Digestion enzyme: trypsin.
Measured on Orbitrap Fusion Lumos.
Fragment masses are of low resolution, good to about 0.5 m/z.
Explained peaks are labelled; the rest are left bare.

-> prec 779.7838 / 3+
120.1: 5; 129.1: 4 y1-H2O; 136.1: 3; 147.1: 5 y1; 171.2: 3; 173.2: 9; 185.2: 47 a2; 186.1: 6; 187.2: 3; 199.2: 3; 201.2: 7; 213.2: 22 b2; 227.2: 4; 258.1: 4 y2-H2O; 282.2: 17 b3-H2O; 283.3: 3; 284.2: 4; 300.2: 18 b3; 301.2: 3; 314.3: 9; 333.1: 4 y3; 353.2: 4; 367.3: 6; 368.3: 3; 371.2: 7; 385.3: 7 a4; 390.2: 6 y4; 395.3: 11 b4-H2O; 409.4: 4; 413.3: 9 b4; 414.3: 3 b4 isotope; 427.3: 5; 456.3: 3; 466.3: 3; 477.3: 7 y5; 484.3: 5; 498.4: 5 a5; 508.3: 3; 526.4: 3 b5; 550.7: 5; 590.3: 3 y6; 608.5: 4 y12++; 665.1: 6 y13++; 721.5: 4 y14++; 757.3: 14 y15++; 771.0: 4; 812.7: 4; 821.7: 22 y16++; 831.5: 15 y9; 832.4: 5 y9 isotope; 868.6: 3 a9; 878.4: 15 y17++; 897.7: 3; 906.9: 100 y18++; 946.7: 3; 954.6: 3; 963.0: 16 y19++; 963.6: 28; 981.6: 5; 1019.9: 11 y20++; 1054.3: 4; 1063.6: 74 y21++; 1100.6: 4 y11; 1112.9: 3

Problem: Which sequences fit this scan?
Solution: LVSLLGIEALLDRLPGSLSGGEK (0.99)